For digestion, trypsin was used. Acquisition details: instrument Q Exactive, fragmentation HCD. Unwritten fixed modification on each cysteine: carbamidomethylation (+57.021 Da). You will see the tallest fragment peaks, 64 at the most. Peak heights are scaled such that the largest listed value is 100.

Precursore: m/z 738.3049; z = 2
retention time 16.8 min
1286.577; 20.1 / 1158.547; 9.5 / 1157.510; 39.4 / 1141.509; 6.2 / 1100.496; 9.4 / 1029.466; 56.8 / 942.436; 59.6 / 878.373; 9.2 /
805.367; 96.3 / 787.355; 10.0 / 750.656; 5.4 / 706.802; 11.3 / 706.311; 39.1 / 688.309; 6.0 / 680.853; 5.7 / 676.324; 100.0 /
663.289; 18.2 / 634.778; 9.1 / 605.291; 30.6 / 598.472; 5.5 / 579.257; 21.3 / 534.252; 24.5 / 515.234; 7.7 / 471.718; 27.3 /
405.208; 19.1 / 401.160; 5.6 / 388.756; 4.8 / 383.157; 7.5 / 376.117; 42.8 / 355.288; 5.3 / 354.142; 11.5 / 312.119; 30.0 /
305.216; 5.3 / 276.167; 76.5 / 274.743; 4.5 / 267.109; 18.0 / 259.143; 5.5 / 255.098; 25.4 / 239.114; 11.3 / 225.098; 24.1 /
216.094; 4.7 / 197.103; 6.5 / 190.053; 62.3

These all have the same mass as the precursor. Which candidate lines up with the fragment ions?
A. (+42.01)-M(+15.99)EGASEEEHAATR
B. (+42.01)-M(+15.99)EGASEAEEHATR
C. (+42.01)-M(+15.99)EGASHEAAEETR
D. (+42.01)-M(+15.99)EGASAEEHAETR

Selected: C, (+42.01)-M(+15.99)EGASHEAAEETR.

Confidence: high
Annotation:
b1	190.053
internal SH-CO	197.103
internal SH	225.098
internal HE-CO	239.114
b2-CH4SO	255.098
y2-NH3	259.143
internal HE	267.109
y2	276.167
b3-CH4SO	312.119
internal SHE	354.142
b3	376.117
b4-CH4SO	383.157
y3	405.208
y8^2	471.718
y9^2	515.234
y4	534.252
y11^2	579.257
y5	605.291
y12-H2O^2	634.778
y6	676.324
precursor-CH4SO^2	706.311
y7-H2O	787.355
y7	805.367
y8	942.436
y9	1029.466
y10	1100.496
y11	1157.510